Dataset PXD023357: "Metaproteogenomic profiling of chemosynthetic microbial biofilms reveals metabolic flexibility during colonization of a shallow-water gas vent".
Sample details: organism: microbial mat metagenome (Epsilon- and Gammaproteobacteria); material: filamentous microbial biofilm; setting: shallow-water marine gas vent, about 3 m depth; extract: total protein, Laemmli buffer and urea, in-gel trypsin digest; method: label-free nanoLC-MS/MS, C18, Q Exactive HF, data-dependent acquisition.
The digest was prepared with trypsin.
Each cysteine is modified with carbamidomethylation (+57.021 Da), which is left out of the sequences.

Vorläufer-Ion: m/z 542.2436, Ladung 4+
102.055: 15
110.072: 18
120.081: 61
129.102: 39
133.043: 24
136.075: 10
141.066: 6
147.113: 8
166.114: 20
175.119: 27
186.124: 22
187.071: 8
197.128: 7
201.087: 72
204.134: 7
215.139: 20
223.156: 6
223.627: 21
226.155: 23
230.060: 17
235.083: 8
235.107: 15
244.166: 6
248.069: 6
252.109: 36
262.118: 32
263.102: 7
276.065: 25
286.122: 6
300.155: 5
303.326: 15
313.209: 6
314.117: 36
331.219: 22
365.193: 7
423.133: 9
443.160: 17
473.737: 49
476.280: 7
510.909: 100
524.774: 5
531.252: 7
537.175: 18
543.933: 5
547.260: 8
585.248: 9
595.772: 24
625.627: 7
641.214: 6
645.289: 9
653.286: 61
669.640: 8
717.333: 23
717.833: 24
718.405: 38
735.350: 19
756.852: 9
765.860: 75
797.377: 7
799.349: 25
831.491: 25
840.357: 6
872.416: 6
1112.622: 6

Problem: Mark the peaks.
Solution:
ion	m/z
immonium E	102.055
immonium F	120.081
a1+	133.043
y2++	166.114
y1+	175.119
int. VP	197.128
int. IT	215.139
y3++	223.627
int. PK	226.155
int. DF-CO	235.107
a2+	248.069
int. FN	262.118
int. DF	263.102
b2+	276.065
y2-H2O+	313.209
y2+	331.219
b3+	423.133
y8++	473.737
y13+++	510.909
y9++	531.252
b4+	537.175
y14+++	543.933
int. PKDED	585.248
y10++	595.772
y5-NH3+	645.289
y11++	653.286
y12++	717.333
y12++ M+1	717.833
y13-H2O++	756.852
y13++	765.860
y15++	872.416

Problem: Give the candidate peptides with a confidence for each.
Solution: CDFNVPKDEDGNITDDRR
How sure: 99%
Other possibilities: -

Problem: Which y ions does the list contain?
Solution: y1, y2, y3, y8, y9, y10, y11, y12, y13, y14 and y15.